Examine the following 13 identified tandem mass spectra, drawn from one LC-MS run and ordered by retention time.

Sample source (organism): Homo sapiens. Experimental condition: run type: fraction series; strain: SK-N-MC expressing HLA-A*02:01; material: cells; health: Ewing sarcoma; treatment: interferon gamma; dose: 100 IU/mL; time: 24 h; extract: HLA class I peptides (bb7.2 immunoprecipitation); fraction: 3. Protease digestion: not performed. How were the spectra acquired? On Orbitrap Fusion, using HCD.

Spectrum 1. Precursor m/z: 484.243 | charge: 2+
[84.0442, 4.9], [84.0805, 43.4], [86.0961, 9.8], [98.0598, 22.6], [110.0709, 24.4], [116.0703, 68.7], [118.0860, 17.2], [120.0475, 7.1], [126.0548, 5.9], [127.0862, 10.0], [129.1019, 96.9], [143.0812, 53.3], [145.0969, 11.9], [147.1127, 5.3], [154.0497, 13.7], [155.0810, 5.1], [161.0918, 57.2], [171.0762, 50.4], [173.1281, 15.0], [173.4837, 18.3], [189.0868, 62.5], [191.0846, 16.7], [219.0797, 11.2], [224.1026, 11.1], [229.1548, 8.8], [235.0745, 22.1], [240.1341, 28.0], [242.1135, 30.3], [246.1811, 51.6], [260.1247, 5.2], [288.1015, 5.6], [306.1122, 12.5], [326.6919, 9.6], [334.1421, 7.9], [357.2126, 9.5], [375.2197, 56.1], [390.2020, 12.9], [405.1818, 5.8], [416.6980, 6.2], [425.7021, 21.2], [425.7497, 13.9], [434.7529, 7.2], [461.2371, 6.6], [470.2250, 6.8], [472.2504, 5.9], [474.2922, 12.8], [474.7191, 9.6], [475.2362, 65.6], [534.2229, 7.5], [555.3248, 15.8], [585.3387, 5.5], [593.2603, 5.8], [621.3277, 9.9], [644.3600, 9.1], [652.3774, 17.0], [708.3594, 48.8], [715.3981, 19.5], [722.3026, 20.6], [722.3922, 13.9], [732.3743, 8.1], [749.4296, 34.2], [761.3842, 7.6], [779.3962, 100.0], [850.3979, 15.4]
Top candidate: STASM[+15.9949]VEKV (0.99)
Ion assignments: 779.3962 y7, 475.2362 parent-H2O²⁺, 189.0868 b2, 161.0918 a2, 375.2197 y3, 246.1811 y2, 171.0762 b2-H2O, 708.3594 y6, 84.0805 immonium K-NH3, 242.1135 b3-H2O, 235.0745 int(SM[+15.9949]), 425.7021 b8²⁺, 722.3026 b7, 715.3981 y7-CH4SO, 118.0860 y1, 850.3979 b8, 390.2020 y7²⁺, 474.2922 y4, 306.1122 int(ASM[+15.9949]), 621.3277 y5, 357.2126 y3-H2O, 644.3600 y6-CH4SO, 229.1548 y2-NH3, 334.1421 int(SM[+15.9949]V), 761.3842 y7-H2O, 416.6980 b8-H2O²⁺, 405.1818 int(ASM[+15.9949]V), 593.2603 b6, 288.1015 int(ASM[+15.9949]-H2O), 260.1247 b3, 84.0442 immonium E-H2O

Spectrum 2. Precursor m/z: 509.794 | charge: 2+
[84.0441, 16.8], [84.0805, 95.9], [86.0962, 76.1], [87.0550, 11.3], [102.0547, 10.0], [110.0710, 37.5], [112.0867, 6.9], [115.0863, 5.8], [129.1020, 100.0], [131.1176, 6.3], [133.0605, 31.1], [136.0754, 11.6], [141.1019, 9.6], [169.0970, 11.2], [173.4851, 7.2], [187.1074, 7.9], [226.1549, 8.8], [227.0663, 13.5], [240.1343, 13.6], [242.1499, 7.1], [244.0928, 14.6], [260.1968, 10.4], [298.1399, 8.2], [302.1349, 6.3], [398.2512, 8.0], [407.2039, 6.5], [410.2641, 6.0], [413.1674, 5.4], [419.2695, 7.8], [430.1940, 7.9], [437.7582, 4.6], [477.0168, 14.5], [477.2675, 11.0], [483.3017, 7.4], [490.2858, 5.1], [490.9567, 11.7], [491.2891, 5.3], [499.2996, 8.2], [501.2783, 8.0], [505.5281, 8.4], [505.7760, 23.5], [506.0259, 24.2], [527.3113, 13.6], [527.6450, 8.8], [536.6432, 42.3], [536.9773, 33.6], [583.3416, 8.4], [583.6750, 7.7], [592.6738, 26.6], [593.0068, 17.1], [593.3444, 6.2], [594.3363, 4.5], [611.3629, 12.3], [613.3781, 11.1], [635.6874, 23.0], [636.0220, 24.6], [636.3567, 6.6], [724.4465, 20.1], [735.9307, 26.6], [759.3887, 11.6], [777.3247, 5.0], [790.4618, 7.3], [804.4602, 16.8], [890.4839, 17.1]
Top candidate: KSVDVTEKL (0.85)
Ion assignments: 84.0805 immonium K-NH3, 86.0962 immonium L/I, 890.4839 y8, 84.0441 immonium E-H2O, 759.3887 b7, 260.1968 y2, 102.0547 immonium E, 501.2783 parent-NH3²⁺, 490.2858 y4

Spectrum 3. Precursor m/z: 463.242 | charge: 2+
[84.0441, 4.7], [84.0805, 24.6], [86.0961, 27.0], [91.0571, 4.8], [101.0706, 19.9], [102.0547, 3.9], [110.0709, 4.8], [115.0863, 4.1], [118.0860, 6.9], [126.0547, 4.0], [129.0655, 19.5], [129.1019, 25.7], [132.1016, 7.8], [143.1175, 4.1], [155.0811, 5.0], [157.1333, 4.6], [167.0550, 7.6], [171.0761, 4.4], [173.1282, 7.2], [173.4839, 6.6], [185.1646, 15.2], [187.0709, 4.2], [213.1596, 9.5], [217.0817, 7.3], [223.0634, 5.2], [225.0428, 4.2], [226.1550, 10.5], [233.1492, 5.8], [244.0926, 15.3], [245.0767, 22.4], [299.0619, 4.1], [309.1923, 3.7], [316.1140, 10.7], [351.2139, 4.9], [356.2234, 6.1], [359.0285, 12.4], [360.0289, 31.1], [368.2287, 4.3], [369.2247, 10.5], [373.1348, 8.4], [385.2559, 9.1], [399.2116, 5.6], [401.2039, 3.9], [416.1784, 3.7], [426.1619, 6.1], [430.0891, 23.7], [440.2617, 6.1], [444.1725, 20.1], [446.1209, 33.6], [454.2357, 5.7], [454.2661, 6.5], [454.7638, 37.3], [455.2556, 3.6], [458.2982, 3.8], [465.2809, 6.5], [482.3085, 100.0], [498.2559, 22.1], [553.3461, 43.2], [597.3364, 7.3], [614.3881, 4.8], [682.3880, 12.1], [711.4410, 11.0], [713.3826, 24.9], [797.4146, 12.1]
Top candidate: GADEAPPRL (0.99)
Ion assignments: 482.3085 y4, 553.3461 y5, 86.0961 immonium L/I, 245.0767 int(DE), 444.1725 b5, 101.0706 a2, 129.0655 b2, 244.0926 b3, 682.3880 y6, 797.4146 y7, 316.1140 int(ADE), 385.2559 y3, 373.1348 b4, 132.1016 y1, 217.0817 int(DE-CO), 465.2809 y4-NH3, 426.1619 b5-H2O, 454.2357 parent-H2O²⁺, 399.2116 y7²⁺, 351.2139 int(PPR), 84.0441 immonium E-H2O, 368.2287 y3-NH3, 187.0709 int(AD), 102.0547 immonium E, 416.1784 a5

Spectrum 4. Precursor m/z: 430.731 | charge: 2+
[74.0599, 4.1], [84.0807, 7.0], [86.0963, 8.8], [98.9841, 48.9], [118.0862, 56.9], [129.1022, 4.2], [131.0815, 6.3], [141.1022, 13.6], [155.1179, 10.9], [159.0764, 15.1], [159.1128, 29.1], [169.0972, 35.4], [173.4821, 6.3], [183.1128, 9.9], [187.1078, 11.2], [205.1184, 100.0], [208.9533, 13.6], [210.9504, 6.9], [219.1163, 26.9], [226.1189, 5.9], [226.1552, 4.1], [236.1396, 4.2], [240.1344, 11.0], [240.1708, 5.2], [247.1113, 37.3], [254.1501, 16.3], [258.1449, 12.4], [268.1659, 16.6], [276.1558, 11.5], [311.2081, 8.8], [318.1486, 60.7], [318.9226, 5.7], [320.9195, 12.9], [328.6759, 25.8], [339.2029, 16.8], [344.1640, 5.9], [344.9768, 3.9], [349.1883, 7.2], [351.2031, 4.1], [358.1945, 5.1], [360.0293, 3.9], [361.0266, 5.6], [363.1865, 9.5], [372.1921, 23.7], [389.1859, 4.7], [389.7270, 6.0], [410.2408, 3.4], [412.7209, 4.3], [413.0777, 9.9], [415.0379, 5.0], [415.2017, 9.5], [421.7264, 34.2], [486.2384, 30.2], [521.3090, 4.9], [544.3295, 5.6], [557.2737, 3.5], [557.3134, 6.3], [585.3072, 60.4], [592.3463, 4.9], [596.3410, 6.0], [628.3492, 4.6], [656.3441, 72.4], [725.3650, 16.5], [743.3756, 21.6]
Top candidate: M[+15.9949]VAPAVASV (0.99)
Ion assignments: 205.1184 y2, 656.3441 b7, 318.1486 b3, 585.3072 b6, 118.0862 y1, 247.1113 b2, 169.0972 int(AP), 421.7264 parent-H2O²⁺, 486.2384 b5, 219.1163 a2, 743.3756 b8, 339.2029 int(VAPA), 268.1659 int(VAP), 725.3650 b8-H2O, 254.1501 b3-CH4SO, 159.0764 int(AS), 141.1022 int(AP-CO), 258.1449 y3-H2O, 276.1558 y3, 187.1078 y2-H2O, 240.1344 int(APA), 183.1128 b2-CH4SO, 415.2017 b4, 131.0815 int(AS-CO), 557.3134 a6, 596.3410 y7-H2O, 592.3463 b7-CH4SO, 521.3090 b6-CH4SO, 628.3492 a7, 351.2031 b4-CH4SO

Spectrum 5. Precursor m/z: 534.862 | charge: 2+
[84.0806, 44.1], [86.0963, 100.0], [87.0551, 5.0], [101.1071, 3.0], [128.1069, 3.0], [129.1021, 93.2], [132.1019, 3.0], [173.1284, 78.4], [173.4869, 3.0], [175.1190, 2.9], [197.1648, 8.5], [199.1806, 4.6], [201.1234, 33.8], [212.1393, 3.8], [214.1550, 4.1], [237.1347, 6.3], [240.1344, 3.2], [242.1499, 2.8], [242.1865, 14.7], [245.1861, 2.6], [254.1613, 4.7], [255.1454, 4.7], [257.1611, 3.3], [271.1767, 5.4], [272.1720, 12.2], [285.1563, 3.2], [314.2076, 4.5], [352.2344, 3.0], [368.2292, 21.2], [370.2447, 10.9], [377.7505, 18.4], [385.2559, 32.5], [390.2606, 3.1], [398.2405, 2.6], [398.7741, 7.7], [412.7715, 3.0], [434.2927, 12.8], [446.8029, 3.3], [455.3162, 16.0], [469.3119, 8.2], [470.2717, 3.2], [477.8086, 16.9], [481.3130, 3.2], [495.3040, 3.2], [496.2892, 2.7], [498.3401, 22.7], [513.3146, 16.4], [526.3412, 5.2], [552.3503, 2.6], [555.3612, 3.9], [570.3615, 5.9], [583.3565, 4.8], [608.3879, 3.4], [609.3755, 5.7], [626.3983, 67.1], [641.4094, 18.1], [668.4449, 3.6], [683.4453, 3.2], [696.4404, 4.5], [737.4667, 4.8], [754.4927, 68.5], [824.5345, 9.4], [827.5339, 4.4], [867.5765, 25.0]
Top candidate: KLLGKGNIII (0.90)
Ion assignments: 86.0963 immonium L/I, 84.0806 immonium K-NH3, 242.1865 b2, 824.5345 b8, 469.3119 b9²⁺, 87.0551 immonium N, 827.5339 y8, 412.7715 b8²⁺, 132.1019 y1, 101.1071 a1, 245.1861 y2
Probably mixed in: SLIKQIPRI (2+), giving 201.1234 b2, 314.2076 b3, 385.2559 y3, 498.3401 y4, 570.3615 b5, 626.3983 y5, 683.4453 b6, 754.4927 y6, 867.5765 y7

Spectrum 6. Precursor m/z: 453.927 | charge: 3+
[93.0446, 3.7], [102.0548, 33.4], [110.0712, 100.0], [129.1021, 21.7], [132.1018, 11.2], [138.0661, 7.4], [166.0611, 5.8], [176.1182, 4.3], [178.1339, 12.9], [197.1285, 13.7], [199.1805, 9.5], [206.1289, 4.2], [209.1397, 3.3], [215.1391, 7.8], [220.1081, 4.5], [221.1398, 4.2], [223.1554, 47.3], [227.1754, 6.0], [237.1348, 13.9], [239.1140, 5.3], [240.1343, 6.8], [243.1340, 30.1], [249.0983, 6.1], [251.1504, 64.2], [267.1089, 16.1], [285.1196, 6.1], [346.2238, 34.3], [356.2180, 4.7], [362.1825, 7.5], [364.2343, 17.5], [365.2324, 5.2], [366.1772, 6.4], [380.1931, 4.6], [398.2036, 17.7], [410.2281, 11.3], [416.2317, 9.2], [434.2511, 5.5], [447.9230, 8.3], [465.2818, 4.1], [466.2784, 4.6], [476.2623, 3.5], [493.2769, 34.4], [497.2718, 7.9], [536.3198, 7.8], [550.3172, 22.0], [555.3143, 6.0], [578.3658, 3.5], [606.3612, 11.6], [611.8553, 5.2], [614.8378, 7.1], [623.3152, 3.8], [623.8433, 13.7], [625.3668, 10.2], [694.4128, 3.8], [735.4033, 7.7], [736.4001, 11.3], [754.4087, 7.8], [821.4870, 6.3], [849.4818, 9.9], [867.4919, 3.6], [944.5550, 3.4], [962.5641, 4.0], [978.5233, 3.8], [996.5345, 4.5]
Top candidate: HLLELEKVHEL (0.99)
Ion assignments: 110.0712 immonium H, 251.1504 b2, 223.1554 a2, 493.2769 b4, 346.2238 b3-H2O, 102.0548 immonium E, 243.1340 y2-H2O, 550.3172 b9²⁺, 398.2036 y3, 364.2343 b3, 267.1089 int(HE), 237.1348 int(VH), 606.3612 b5, 736.4001 y6-H2O, 132.1018 y1, 625.3668 y5, 849.4818 y7-H2O, 199.1805 int(LL-CO), 447.9230 parent-H2O³⁺, 497.2718 y4, 754.4087 y6, 735.4033 b6, 614.8378 b10²⁺, 240.1343 y4-H2O²⁺, 366.1772 int(VHE), 249.0983 int(HE-H2O), 227.1754 int(LL), 555.3143 y9²⁺, 434.2511 y7²⁺, 239.1140 int(HE-CO), 365.2324 int(KVH), 611.8553 y10²⁺, 356.2180 int(LLE), 380.1931 y3-H2O, 996.5345 y8, 465.2818 a4, 962.5641 b8, 978.5233 y8-H2O, 867.4919 y7, 578.3658 a5, 944.5550 b8-H2O, 209.1397 int(VH-CO)

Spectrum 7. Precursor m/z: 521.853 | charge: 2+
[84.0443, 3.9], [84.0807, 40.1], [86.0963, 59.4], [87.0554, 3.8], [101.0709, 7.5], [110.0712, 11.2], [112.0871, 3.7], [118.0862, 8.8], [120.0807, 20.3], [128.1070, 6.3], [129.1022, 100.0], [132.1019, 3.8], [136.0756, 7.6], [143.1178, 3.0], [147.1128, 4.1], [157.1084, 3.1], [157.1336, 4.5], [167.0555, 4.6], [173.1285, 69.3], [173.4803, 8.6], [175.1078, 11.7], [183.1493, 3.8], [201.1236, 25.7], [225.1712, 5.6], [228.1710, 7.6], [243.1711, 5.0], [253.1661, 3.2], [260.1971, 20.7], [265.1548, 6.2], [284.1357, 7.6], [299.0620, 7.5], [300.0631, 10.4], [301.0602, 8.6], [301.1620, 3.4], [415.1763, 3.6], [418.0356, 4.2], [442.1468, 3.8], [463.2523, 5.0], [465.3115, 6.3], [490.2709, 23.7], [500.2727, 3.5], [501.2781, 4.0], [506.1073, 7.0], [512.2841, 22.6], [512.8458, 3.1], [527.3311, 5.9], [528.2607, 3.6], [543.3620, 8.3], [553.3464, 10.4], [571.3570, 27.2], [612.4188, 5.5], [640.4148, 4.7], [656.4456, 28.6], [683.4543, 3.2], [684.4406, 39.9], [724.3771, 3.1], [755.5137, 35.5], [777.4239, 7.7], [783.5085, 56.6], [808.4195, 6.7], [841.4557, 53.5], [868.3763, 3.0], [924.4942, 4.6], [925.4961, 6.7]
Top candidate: RIISTIVKL (0.98)
Ion assignments: 86.0963 immonium L/I, 783.5085 b7, 84.0807 immonium K-NH3, 684.4406 b6, 755.5137 a7, 656.4456 a6, 571.3570 b5, 260.1971 y2, 553.3464 b5-H2O, 543.3620 a5, 243.1711 y2-NH3, 132.1019 y1, 112.0871 immonium R-NH3, 253.1661 b2-NH3, 512.8458 parent-H2O²⁺
Probably mixed in: TVSGRIYFV (2+), giving 118.0862 y1, 201.1236 b2, 265.1548 y2, 501.2781 b5, 777.4239 b7, 841.4557 y7, 924.4942 b8

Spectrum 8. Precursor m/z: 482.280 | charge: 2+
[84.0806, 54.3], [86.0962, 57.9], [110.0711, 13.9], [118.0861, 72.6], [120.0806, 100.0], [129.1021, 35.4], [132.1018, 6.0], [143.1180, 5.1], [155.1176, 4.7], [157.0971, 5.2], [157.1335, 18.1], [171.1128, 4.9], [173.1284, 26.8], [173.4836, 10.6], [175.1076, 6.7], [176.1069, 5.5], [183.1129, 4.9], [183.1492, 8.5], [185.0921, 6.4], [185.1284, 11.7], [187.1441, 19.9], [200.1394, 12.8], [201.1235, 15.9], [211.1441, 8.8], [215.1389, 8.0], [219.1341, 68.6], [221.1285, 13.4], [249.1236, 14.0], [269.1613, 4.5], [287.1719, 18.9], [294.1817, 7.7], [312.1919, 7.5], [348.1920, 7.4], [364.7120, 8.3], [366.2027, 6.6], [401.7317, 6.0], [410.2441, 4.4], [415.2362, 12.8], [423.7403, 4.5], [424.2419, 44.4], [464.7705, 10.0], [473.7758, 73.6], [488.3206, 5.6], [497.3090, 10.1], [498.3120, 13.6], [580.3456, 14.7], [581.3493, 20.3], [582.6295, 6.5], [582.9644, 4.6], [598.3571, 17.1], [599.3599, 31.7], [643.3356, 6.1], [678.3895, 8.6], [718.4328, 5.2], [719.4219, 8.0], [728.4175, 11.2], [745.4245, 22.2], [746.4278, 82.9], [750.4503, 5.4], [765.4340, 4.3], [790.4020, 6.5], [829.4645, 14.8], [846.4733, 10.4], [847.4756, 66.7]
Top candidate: KASPLTFTV (0.99)
Ion assignments: 120.0806 immonium F, 118.0861 y1, 219.1341 y2, 86.0962 immonium L/I, 84.0806 immonium K-NH3, 745.4245 b7, 287.1719 b3, 598.3571 b6, 201.1235 y2-H2O, 200.1394 b2, 846.4733 b8, 497.3090 b5, 294.1817 int(PLT-H2O), 312.1919 int(PLT), 348.1920 y3-H2O, 366.2027 y3, 183.1129 b2-NH3, 423.7403 b8²⁺, 269.1613 b3-H2O

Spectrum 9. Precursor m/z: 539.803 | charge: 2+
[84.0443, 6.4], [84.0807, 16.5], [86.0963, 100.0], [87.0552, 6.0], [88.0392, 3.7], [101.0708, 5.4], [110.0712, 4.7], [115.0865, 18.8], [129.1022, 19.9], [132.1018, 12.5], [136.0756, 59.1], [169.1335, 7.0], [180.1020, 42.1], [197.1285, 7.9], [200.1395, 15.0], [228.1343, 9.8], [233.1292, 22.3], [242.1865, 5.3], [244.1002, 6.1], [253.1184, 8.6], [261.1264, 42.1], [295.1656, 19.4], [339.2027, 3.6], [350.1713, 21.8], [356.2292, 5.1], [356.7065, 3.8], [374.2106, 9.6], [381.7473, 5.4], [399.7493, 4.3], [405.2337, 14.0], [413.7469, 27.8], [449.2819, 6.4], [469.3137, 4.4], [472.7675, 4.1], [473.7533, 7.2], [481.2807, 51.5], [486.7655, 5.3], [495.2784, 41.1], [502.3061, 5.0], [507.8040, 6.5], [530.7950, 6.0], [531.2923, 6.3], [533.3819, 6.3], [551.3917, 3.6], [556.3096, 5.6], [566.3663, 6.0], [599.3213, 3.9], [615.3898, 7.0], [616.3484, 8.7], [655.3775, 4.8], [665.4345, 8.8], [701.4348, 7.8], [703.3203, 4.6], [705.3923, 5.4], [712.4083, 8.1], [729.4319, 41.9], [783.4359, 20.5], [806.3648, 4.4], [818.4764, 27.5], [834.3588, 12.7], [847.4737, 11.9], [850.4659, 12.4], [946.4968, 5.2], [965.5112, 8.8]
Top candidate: IM[+15.9949]LKLNPYA (0.99)
Ion assignments: 86.0963 immonium L/I, 136.0756 immonium Y, 261.1264 b2, 729.4319 b6, 495.2784 b8²⁺, 413.7469 b7²⁺, 818.4764 y7, 233.1292 a2, 350.1713 y3, 84.0807 immonium K-NH3, 405.2337 b7-NH3²⁺, 374.2106 b3, 665.4345 b6-CH4SO, 965.5112 y8, 253.1184 y2, 712.4083 b6-NH3, 197.1285 b2-CH4SO, 701.4348 a6, 615.3898 b5, 507.8040 parent-CH4SO²⁺, 531.2923 parent-NH3²⁺, 87.0552 immonium N, 530.7950 parent-H2O²⁺, 705.3923 y6, 486.7655 b8-NH3²⁺, 242.1865 int(LK), 502.3061 b4, 469.3137 int(LKLN), 356.7065 b6-NH3²⁺, 551.3917 b5-CH4SO
Probably mixed in: NLKEGLQYL (2+), giving 132.1018 y1, 228.1343 b2, 295.1656 y2, 356.2292 b3, 655.3775 b6, 783.4359 b7, 850.4659 y7, 946.4968 b8

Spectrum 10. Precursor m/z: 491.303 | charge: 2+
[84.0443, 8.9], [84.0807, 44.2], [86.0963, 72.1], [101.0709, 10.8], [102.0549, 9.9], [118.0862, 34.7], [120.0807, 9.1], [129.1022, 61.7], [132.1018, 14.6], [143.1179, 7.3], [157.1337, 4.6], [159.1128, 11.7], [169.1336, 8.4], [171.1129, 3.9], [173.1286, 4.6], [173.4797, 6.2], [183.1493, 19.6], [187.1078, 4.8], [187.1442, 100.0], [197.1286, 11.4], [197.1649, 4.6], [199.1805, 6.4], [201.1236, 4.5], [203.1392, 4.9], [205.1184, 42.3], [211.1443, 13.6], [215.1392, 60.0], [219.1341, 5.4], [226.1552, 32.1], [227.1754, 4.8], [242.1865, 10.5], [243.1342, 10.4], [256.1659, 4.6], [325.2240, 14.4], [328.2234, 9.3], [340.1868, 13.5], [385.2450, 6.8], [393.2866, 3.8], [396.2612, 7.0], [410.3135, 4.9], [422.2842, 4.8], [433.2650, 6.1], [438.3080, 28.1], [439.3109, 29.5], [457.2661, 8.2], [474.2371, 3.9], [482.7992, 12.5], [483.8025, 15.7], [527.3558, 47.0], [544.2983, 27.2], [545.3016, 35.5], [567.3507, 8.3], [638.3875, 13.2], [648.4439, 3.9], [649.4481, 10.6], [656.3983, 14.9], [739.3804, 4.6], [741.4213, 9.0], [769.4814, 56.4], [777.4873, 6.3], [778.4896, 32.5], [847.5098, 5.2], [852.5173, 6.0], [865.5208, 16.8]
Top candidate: KLPVPLESV (0.99)
Ion assignments: 86.0963 immonium L/I, 84.0807 immonium K-NH3, 205.1184 y2, 118.0862 y1, 438.3080 b4, 544.2983 y5, 211.1443 b4-NH3²⁺, 340.1868 int(PLE), 242.1865 b2, 102.0549 immonium E, 84.0443 immonium E-H2O, 777.4873 b7, 410.3135 a4, 187.1078 y2-H2O, 648.4439 b6

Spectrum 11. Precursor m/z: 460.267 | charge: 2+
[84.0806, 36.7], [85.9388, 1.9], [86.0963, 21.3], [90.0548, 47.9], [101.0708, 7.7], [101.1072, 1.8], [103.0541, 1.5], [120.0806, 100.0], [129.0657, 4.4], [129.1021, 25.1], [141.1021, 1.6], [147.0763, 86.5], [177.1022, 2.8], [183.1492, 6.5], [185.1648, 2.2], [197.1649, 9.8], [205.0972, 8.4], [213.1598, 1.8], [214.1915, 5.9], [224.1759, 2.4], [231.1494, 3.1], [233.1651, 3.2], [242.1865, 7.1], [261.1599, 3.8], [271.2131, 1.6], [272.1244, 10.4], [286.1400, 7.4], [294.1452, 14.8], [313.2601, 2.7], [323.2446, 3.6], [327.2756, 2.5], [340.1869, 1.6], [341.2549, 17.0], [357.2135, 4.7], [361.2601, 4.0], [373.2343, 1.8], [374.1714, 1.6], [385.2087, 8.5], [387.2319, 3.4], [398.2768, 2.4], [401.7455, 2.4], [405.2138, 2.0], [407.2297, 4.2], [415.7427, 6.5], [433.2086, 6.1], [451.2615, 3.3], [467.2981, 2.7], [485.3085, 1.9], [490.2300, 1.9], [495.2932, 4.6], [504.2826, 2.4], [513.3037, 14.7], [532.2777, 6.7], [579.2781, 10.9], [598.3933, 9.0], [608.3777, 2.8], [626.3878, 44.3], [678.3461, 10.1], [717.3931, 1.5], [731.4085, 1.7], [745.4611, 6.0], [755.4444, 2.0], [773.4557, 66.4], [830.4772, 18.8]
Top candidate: KIVGDLFGA (0.99)
Ion assignments: 120.0806 immonium F, 147.0763 y2, 773.4557 b7, 90.0548 y1, 626.3878 b6, 84.0806 immonium K-NH3, 86.0963 immonium L/I, 830.4772 b8, 341.2549 b3, 294.1452 y3, 513.3037 b5, 579.2781 y6, 272.1244 int(VGD), 678.3461 y7, 598.3933 a6, 385.2087 int(IVGD), 205.0972 int(FG), 286.1400 int(GDL), 242.1865 b2, 415.7427 b8²⁺, 433.2086 int(GDLF), 745.4611 a7, 214.1915 a2, 495.2932 b5-H2O, 129.0657 y2-H2O, 407.2297 y4, 261.1599 int(LF), 323.2446 b3-H2O, 387.2319 b7²⁺, 451.2615 parent-H2O²⁺, 233.1651 int(LF-CO), 177.1022 int(FG-CO), 608.3777 b6-H2O, 313.2601 a3, 398.2768 b4, 224.1759 b2-H2O, 185.1648 int(IV-CO), 755.4444 b7-H2O, 485.3085 a5, 213.1598 int(IV), 101.1072 a1

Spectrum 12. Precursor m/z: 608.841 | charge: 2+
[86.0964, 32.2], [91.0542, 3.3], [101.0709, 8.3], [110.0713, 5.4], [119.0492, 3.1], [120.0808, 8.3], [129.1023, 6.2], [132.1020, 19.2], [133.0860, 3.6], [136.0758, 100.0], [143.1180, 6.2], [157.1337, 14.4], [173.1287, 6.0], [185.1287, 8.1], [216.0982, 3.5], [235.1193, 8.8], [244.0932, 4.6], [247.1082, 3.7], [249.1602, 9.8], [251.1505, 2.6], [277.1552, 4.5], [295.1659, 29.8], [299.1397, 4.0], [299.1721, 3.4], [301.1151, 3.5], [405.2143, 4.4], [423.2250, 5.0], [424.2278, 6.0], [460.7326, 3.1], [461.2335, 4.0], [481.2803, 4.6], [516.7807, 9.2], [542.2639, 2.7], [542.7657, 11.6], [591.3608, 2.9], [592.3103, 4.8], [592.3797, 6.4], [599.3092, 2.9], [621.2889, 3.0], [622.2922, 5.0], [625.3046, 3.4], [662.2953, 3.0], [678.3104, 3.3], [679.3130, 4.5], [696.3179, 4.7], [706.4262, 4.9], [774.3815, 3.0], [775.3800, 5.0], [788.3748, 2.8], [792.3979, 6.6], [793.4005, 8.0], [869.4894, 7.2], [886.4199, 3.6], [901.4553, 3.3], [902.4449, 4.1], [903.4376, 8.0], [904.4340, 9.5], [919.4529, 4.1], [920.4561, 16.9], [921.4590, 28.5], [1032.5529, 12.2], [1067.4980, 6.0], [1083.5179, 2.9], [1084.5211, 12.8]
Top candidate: ALYYNPHLLL (0.99)
Ion assignments: 136.0758 immonium Y, 86.0964 immonium L/I, 132.1020 y1, 157.1337 a2, 1032.5529 y8, 516.7807 y8²⁺, 235.1193 int(PH), 185.1287 b2, 869.4894 y7, 592.3797 y5, 110.0713 immonium H, 706.4262 y6, 625.3046 b5, 251.1505 int(HL)
Probably mixed in: YLTNEGIQYL (2+), giving 277.1552 b2, 295.1659 y2, 423.2250 y3, 621.2889 b5, 678.3104 b6, 919.4529 b8

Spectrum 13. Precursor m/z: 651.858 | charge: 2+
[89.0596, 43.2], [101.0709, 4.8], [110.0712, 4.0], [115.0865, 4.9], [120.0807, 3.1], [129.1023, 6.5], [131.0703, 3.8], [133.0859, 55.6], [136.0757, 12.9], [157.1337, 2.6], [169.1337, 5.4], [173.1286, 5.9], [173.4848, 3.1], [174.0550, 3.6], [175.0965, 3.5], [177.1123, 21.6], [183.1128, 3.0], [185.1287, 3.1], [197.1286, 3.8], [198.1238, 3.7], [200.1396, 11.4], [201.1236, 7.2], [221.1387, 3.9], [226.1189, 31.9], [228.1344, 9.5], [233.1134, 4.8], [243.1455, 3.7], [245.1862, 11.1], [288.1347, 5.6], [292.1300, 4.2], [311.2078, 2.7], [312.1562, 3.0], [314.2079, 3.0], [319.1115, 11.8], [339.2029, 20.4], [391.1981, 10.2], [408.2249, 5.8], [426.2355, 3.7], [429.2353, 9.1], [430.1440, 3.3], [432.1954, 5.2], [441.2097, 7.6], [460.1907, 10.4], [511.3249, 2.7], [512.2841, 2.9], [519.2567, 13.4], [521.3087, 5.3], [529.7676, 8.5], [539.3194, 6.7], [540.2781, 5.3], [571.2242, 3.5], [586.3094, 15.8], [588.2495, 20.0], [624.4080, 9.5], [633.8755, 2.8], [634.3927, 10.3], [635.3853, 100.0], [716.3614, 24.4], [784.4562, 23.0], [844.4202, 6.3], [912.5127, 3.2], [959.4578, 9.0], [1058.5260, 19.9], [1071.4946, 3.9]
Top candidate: NLYQPTGGQVLL (0.90)
Ion assignments: 784.4562 y8, 1058.5260 b10, 519.2567 b4, 136.0757 immonium Y, 200.1396 a2, 245.1862 y2, 391.1981 b3, 228.1344 b2, 959.4578 b9, 101.0709 immonium Q, 912.5127 y9